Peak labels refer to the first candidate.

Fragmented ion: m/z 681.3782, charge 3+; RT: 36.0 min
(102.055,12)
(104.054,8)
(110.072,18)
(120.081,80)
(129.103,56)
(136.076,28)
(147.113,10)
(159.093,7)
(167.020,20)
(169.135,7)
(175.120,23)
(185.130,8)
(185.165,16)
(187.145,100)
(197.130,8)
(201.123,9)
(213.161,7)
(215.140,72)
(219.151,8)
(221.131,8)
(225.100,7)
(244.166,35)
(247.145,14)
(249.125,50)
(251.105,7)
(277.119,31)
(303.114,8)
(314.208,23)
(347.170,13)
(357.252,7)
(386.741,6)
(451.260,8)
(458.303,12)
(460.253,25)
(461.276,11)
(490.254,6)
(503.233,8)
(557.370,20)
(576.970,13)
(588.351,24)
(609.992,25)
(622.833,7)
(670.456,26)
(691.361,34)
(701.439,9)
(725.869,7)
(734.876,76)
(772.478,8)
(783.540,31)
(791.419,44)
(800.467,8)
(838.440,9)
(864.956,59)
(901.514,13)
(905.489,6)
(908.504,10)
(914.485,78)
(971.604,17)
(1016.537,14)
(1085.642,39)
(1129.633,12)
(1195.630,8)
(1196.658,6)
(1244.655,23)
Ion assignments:
m/z 187.145: a2+
m/z 120.081: Imm-F
m/z 914.485: y16++
m/z 734.876: y13++
m/z 215.140: b2+
m/z 864.956: y15++
m/z 791.419: y14++
m/z 691.361: y12++
m/z 609.992: y16+++
m/z 460.253: y4+
m/z 588.351: y5+
m/z 314.208: b3+
m/z 1244.655: y11+
m/z 175.120: y1+
m/z 110.072: Imm-H
m/z 185.165: int. IV-CO
m/z 247.145: int. VF
m/z 1016.537: y9+
m/z 901.514: y8+
m/z 347.170: y3+
m/z 576.970: y15+++
m/z 102.055: Imm-E
m/z 1129.633: y10+
m/z 461.276: b4+
m/z 701.439: y6+
m/z 201.123: int. IS
m/z 772.478: y7+
m/z 451.260: y8++
m/z 219.151: int. VF-CO
m/z 197.130: b2-H2O+
m/z 185.130: int. AL
m/z 225.100: int. SH
m/z 622.833: y11++
m/z 213.161: int. IV
m/z 725.869: y13-H2O++
m/z 905.489: y16-H2O++
m/z 386.741: y7++
Possible peptides:
* TIVFISHDLDEALKLGDR, 90%
Modified residues: none; Chemical formula: C91H148N24O29; Calculated monoisotopic mass: 2041.0844 Da; Mass error: +13.9 ppm; Intensity explained: 66%; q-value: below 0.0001; Protein: Glycine/betaine/L-proline ABC transporter, ATP binding protein (DVU_2299, Q729Q1); Precursor neutral mass: 2041.113 Da
Looks chimeric with: FENGMLIVTLPK, charge 2, m/z 681.38; its peaks: y1+ 147.113, y2+ 244.166, b2+ 277.119, y3+ 357.252, y4+ 458.303, y5+ 557.370, y6+ 670.456, y7+ 783.540, y9+ 971.604, y10+ 1085.642

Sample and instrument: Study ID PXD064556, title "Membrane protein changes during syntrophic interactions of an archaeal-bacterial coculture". Species listed for the study: Nitratidesulfovibrio vulgaris str. Hildenborough and Methanococcus maripaludis S2. The proteins had been digested by trypsin. Fragment spectra were generated by HCD and measured on Orbitrap Exploris 480.